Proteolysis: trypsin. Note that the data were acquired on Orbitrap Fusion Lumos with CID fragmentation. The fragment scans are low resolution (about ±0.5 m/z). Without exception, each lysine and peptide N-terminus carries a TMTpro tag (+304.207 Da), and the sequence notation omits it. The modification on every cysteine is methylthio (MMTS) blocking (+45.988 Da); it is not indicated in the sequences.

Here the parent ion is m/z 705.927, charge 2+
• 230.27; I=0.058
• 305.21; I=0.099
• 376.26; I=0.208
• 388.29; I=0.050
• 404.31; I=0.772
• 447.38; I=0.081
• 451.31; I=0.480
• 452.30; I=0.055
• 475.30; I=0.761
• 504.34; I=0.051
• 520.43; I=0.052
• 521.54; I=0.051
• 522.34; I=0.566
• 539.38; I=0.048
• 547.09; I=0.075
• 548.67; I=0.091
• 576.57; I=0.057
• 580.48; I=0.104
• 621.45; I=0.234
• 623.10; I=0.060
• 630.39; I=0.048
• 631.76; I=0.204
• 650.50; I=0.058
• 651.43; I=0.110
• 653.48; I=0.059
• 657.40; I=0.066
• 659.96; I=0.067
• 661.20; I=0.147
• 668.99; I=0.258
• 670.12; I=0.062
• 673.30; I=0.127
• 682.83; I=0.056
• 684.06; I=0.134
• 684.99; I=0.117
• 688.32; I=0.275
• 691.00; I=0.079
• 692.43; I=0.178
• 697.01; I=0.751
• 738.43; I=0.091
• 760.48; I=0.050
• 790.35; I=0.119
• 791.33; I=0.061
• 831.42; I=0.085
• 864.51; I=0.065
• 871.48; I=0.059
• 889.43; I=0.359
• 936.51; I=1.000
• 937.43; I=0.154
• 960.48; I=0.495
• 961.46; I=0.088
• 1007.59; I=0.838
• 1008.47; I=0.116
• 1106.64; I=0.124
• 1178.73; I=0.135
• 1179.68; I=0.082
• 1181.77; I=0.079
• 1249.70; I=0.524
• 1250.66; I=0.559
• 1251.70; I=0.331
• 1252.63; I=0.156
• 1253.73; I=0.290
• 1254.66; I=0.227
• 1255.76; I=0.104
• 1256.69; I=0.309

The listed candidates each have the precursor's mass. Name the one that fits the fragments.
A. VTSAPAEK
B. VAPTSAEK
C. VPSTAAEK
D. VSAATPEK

Pick B, VAPTSAEK. The counts of b and y ions that match are 9 for A, 13 for B, 9 for C and 7 for D.

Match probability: 98%
Annotated peaks: {"y1": 451.31, "y2": 580.48, "y3": 651.43, "y4": 738.43, "y6": 936.51, "y7": 1007.59, "y7^2+": 504.34, "b1": 404.31, "b2": 475.30, "b4": 673.30, "b5": 760.48, "b6": 831.42, "b7": 960.48, "a1": 376.26, "a2": 447.38, "p-H2O^2+": 697.01, "y1 isotope": 452.30, "y6 isotope": 937.43, "b7 isotope": 961.46, "y7 isotope": 1008.47}